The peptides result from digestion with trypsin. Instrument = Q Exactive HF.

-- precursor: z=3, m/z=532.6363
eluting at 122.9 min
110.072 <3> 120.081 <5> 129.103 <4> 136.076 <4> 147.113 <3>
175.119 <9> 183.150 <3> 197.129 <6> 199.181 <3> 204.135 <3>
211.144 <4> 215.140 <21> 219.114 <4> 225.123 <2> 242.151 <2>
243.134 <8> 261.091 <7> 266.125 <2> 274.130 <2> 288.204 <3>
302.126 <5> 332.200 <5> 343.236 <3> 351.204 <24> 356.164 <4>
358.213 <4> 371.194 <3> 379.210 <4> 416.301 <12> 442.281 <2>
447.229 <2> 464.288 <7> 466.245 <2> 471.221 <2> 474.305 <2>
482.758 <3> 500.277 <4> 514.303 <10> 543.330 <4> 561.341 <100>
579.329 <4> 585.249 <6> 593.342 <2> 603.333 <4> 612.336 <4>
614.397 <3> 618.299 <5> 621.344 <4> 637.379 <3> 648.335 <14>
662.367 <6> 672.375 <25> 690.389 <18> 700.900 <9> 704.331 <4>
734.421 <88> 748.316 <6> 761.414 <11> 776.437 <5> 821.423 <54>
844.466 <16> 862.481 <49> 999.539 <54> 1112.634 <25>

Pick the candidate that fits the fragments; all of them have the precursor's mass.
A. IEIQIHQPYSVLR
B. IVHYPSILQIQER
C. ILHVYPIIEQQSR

A

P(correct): 0.99
Ions assigned:
y1: 175.119
y2: 288.204
y4: 474.305
y8: 999.539
y8^2+: 500.277
y9: 1112.634
b2: 243.134
b6: 734.421
b7: 862.481
y10-NH3^2+: 612.336
b2-H2O: 225.123
b7-H2O: 844.466
a2: 215.140
int. IQ: 242.151
int. HQ: 266.125
int. EIQ: 371.194
int. QIH: 379.210
H immonium: 110.072
Y immonium: 136.076
Probably co-isolated: EIMEPLFGK, charge 2, m/z 532.28; its peaks: y1 147.113, y2 204.135, y3 351.204, y4 464.288, y5 561.341, y6 690.389, y7 821.423